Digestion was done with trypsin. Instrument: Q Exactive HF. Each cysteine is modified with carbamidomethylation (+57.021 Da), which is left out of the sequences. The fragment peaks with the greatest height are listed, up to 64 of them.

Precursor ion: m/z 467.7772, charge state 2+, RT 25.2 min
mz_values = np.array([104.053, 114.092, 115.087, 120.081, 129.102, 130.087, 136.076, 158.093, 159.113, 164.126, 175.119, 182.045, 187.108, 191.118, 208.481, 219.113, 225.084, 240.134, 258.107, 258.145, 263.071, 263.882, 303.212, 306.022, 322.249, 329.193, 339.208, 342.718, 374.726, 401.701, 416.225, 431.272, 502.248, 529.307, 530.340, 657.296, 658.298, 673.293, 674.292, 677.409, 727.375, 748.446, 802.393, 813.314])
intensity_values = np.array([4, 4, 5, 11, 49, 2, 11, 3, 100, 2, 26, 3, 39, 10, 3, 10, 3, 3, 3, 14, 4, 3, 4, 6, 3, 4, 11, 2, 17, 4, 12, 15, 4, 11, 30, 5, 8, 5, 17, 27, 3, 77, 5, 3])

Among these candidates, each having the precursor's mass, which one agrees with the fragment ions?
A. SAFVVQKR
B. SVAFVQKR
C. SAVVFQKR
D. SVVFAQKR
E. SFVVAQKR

SVAFVQKR, option B. For the b and y ions, the match counts are 4 for A, 10 for B, 6 for C, 6 for D and 3 for E.

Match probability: 0.99
Peak labels: [(120.081, "F immonium"), (158.093, "y1-NH3+"), (159.113, "a2+"), (175.119, "y1+"), (187.108, "b2+"), (191.118, "int(AF-CO)"), (219.113, "int(AF)"), (240.134, "b3-H2O+"), (258.145, "b3+"), (303.212, "y2+"), (339.208, "y5++"), (374.726, "y6++"), (431.272, "y3+"), (530.340, "y4+"), (677.409, "y5+"), (748.446, "y6+")]